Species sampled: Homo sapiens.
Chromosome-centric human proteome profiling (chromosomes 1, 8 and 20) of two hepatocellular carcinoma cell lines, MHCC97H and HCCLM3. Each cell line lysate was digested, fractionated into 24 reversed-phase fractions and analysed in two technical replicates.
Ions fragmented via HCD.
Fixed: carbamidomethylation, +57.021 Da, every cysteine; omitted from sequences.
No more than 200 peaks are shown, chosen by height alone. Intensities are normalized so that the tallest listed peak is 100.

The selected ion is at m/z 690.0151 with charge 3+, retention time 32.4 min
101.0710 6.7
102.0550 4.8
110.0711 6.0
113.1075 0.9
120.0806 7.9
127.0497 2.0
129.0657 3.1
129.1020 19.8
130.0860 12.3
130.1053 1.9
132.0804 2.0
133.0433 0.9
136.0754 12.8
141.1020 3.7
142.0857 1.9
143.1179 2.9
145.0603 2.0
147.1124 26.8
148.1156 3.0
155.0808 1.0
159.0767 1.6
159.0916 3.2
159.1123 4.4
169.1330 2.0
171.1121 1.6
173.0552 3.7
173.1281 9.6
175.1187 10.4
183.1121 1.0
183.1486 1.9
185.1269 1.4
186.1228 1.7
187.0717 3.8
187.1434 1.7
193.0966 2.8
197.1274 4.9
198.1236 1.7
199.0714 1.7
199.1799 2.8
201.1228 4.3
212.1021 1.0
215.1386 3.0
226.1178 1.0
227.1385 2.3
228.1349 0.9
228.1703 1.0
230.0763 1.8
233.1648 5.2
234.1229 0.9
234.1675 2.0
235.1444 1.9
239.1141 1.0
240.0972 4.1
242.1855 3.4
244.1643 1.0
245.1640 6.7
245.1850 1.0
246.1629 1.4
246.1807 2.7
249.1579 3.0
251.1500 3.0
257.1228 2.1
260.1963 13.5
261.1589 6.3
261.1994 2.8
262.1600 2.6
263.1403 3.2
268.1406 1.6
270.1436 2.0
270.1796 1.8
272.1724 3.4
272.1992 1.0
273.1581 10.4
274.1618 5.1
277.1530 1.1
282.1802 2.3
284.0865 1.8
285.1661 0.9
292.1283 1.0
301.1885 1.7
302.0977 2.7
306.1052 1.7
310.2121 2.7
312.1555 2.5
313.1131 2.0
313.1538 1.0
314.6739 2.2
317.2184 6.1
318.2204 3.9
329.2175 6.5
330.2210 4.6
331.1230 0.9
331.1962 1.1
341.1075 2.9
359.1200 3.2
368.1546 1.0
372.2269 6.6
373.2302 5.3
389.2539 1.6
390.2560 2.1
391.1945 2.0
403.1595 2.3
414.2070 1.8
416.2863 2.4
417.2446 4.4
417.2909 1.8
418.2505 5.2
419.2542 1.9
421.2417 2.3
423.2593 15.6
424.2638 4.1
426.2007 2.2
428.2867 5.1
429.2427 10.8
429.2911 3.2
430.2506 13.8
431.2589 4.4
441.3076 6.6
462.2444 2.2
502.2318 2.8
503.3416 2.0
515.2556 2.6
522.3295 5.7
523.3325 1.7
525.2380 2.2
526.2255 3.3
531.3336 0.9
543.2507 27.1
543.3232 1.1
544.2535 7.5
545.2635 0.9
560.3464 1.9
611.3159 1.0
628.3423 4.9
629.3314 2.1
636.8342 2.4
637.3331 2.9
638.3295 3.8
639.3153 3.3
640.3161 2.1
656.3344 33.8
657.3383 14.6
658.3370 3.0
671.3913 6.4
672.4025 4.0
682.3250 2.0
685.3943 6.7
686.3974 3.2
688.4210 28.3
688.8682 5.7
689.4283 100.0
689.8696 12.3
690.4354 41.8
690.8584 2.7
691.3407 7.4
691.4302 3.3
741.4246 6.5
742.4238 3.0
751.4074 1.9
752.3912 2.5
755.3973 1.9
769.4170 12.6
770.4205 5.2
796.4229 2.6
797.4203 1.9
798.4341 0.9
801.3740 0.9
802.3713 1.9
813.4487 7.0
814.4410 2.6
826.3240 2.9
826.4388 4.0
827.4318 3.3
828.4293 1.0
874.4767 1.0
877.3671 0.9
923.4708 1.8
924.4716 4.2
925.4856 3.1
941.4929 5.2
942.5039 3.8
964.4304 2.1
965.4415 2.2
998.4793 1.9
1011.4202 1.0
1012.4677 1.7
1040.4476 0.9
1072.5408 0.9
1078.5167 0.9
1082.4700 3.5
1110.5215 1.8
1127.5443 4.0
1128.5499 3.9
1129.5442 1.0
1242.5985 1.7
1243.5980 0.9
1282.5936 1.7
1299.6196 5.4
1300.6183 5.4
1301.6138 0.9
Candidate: QREEIIGN[Deamidated]GEQQYVYLK (very strong)
Formula: C91H142N24O31
Theoretical neutral mass: 2067.0273 Da
Bonds covered: 13 of 16
Protein: Endoribonuclease LACTB2 (LACTB2, Q53H82)
Precursor neutral mass: 2067.023 Da
Marked peaks: y1 147.1124 | y2 260.1963 | y3 423.2593 | y4 522.3295 | y5 685.3943 | y6 813.4487 | y10 1242.5985 | y11 1299.6196 | b2 285.1661 | b3 414.2070 | b4 543.2507 | b5 656.3344 | b6 769.4170 | b7 826.4388 | b9 998.4793 | y1-H2O 129.1020 | y1-NH3 130.0860 | y2-H2O 242.1855 | y6-NH3 796.4229 | y7-NH3 924.4716 | y11-NH3 1282.5936 | b2-NH3 268.1406 | b4-H2O 525.2380 | b4-NH3 526.2255 | b5-H2O 638.3295 | b6-H2O 751.4074 | b6-NH3 752.3912 | a1 101.0710 | a4 515.2556 | a5 628.3423 | a6 741.4246 | internal IG-CO 143.1179 | internal GN[Deamidated]-CO 145.0603 | internal GE-CO 159.0767 | internal IG 171.1121 | internal GN[Deamidated] 173.0552 | internal GE 187.0717 | internal GN[Deamidated]G 230.0763 | internal YV-CO 235.1444 | internal YL-CO 249.1579 | internal QQ 257.1228 | internal YV 263.1403 | internal YL 277.1530 | internal N[Deamidated]GE-H2O 284.0865 | internal QY 292.1283 | internal N[Deamidated]GE 302.0977 | internal GN[Deamidated]GE 359.1200 | internal QYV 391.1945 | internal YVY 426.2007 | imm. E 102.0550 | imm. Y 136.0754 | y1-H2O M+1 130.1053 | y1 M+1 148.1156 | y2 M+1 261.1994 | y3 M+1 424.2638 | y4 M+1 523.3325 | b4 M+1 544.2535 | b5 M+1 657.3383 | b5 M+2 658.3370 | y5 M+1 686.3974 | a6 M+1 742.4238 | b6 M+1 770.4205 | y6-NH3 M+1 797.4203 | y10 M+1 1243.5980 | y11 M+1 1300.6183 | y11 M+2 1301.6138